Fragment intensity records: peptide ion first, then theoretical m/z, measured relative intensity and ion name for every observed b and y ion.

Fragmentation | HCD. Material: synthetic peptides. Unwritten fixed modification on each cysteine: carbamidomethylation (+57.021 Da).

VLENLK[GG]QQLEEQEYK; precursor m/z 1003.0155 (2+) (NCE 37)
147.113  49.0 "y1+"
213.160  94.0 "b2+"
310.176  100.0 "y2+"
342.202  32.0 "b3+"
439.219  39.0 "y3+"
456.245  33.0 "b4+"
470.267  38.0 "b7++"
567.277  45.0 "y4+"
569.329  29.0 "b5+"
696.320  59.0 "y5+"
811.467  11.0 "b6+"
825.362  61.0 "y6+"
938.447  66.0 "y7+"
1066.505  32.0 "y8+"
1194.564  39.0 "y9+"
1436.702  31.0 "y10+"

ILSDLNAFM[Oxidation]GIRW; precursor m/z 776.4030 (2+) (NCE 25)
205.097  7.0 "y1+"
227.175  98.0 "b2+"
314.207  20.0 "b3+"
361.198  68.0 "y2+"
429.234  54.0 "b4+"
474.282  5.0 "y3+"
505.747  2.0 "y8++"
531.304  40.0 "y4+"
542.318  17.0 "b5+"
562.289  7.0 "y9++"
619.803  2.0 "y10++"
656.361  9.0 "b6+"
663.319  16.0 "y11++"
674.358  17.0 "b12++"
678.339  32.0 "y5+"
719.861  16.0 "y12++"
727.398  13.0 "b7+"
825.408  56.0 "y6+"
874.467  3.0 "b8+"
896.445  43.0 "y7+"
1010.488  68.0 "y8+"
1021.502  4.0 "b9+"
1078.524  3.0 "b10+"
1123.572  18.0 "y9+"
1191.608  6.0 "b11+"
1238.599  18.0 "y10+"
1325.631  100.0 "y11+"
1347.709  1.0 "b12+"
1438.715  7.0 "y12+"

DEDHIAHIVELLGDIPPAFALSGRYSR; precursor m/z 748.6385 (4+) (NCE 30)
175.119  2.0 "y1+"
408.888  1.0 "y11+++"
409.675  14.0 "b7++"
441.239  10.0 "y12+++"
466.217  19.0 "b8++"
497.163  2.0 "b4+"
515.751  16.0 "b9++"
580.273  91.0 "b10++"
610.247  3.0 "b5+"
612.828  9.0 "y11++"
636.815  43.0 "b11++"
661.354  76.0 "y12++"
681.284  4.0 "b6+"
693.357  7.0 "b12++"
717.896  40.0 "y13++"
721.867  3.0 "b13++"
775.410  17.0 "y14++"
779.381  16.0 "b14++"
803.920  100.0 "y15++"
804.413  95.0 "b23+++"
818.343  16.0 "b7+"
835.923  1.0 "b15++"
860.462  36.0 "y16++"
917.005  11.0 "y17++"
931.427  7.0 "b8+"
981.526  14.0 "y18++"
1030.495  4.0 "b9+"
1031.060  5.0 "y19++"
1159.538  8.0 "b10+"
1272.622  4.0 "b11+"

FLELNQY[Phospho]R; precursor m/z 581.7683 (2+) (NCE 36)
175.119  37.0 "y1+"
261.160  66.0 "b2+"
330.629  2.0 "y4++"
390.202  19.0 "b3+"
418.149  18.0 "y2+"
546.207  27.0 "y3+"
660.250  92.0 "y4+"
773.334  100.0 "y5+"
902.377  85.0 "y6+"
1015.461  20.0 "y7+"

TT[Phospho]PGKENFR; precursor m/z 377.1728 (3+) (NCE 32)
161.597  1.0 "y2++"
175.119  31.0 "y1+"
283.069  7.0 "b2+"
322.187  45.0 "y2+"
347.188  12.0 "y5++"
375.698  40.0 "y6++"
424.225  85.0 "y7++"
436.230  52.0 "y3+"
565.273  72.0 "y4+"
693.368  40.0 "y5+"
750.389  100.0 "y6+"
847.442  7.0 "y7+"

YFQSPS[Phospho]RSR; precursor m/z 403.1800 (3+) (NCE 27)
175.119  71.0 "y1+"
311.139  92.0 "b2+"
341.655  70.0 "y5++"
385.171  67.0 "y6++"
449.201  30.0 "y7++"
522.735  100.0 "y8++"
682.303  70.0 "y5+"
769.335  51.0 "y6+"

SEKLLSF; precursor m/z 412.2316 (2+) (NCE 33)
166.086  100.0 "y1+"
217.082  15.0 "b2+"
253.118  36.0 "y2+"
345.177  7.0 "b3+"
458.261  34.0 "b4+"
571.345  13.0 "b5+"
607.381  17.0 "y5+"
658.377  7.0 "b6+"

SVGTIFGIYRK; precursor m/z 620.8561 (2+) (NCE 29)
147.113  14.0 "y1+"
187.108  32.0 "b2+"
244.129  11.0 "b3+"
345.177  24.0 "b4+"
392.229  7.0 "y6++"
448.771  6.0 "y7++"
458.261  9.0 "b5+"
466.277  8.0 "y3+"
499.295  7.0 "y8++"
527.806  63.0 "y9++"
577.340  12.0 "y10++"
579.361  6.0 "y4+"
636.383  53.0 "y5+"
783.451  100.0 "y6+"
896.535  35.0 "y7+"
997.583  7.0 "y8+"
1054.604  75.0 "y9+"

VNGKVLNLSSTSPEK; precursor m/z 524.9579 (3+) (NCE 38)
147.113  30.0 "y1+"
187.108  2.0 "y3++"
214.119  12.0 "b2+"
271.140  3.0 "b3+"
276.155  11.0 "y2+"
373.208  100.0 "y3+"
399.235  16.0 "b4+"
460.240  35.0 "y4+"
498.303  6.0 "b5+"
561.288  17.0 "y5+"
611.388  7.0 "b6+"
648.320  46.0 "y6+"
680.378  4.0 "y13++"
725.430  14.0 "b7+"
735.352  58.0 "y7+"
848.436  14.0 "y8+"
962.479  13.0 "y9+"
1075.563  16.0 "y10+"
1174.631  8.0 "y11+"

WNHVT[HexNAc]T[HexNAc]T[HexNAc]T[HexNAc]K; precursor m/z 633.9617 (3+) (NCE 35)
147.113  5.0 "y1+"
301.130  11.0 "b2+"
438.188  100.0 "b3+"
451.240  6.0 "y2+"
537.257  72.0 "b4+"
755.367  11.0 "y3+"
841.384  6.0 "b5+"

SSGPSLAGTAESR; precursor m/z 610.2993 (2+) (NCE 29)
175.071  3.0 "b2+"
175.119  3.0 "y1+"
262.151  9.0 "y2+"
329.146  2.0 "b4+"
391.194  4.0 "y3+"
416.178  2.0 "b5+"
462.231  7.0 "y4+"
494.757  28.0 "y10++"
523.267  13.0 "y11++"
529.262  4.0 "b6+"
563.278  8.0 "y5+"
566.783  1.0 "y12++"
600.299  3.0 "b7+"
620.300  72.0 "y6+"
691.337  100.0 "y7+"
804.421  24.0 "y8+"
891.453  19.0 "y9+"
988.506  8.0 "y10+"
1045.527  8.0 "y11+"